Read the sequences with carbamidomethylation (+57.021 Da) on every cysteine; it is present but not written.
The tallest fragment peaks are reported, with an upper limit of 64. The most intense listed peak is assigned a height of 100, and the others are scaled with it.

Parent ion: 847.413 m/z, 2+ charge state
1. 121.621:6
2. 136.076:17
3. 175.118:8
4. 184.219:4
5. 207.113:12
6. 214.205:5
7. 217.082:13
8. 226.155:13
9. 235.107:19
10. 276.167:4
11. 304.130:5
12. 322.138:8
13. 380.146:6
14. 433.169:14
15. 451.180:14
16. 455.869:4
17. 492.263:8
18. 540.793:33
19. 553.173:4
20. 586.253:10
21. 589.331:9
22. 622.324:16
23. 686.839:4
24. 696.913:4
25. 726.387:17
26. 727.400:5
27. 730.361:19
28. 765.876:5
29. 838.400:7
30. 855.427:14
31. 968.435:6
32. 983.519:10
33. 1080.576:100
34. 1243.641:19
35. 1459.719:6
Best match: YASEYPKEHAELTR [0.99]
Theoretical neutral mass: 1692.8107 Da
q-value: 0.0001
Source protein: Transketolase (ASPBRDRAFT_194499, A0A1L9UPI5)
Residues: 319-332
Species: Aspergillus brasiliensis
Neutral mass: 1692.811 Da
Residues whose order the peaks leave open: A10-L12
Interpreted peaks:
* 136.076 = Y immonium
* 175.118 = y1
* 207.113 = a2
* 217.082 = internal SE
* 226.155 = internal PK
* 235.107 = b2
* 276.167 = y2
* 304.130 = b3-H2O
* 322.138 = b3
* 380.146 = internal SEY
* 433.169 = b4-H2O
* 451.180 = b4
* 492.263 = y8 2+
* 540.793 = y9 2+
* 589.331 = y5
* 622.324 = y10 2+
* 686.839 = y11 2+
* 726.387 = y6
* 730.361 = y12 2+
* 765.876 = y13 2+
* 838.400 = p-H2O 2+
* 855.427 = y7
* 968.435 = b8
* 983.519 = y8
* 1080.576 = y9
* 1243.641 = y10
* 1459.719 = y12

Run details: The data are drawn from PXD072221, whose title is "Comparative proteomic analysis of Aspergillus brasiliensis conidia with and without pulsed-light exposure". The sample derives from Aspergillus brasiliensis CBS 101740. The digest was prepared with trypsin. Spectra from Q Exactive HF.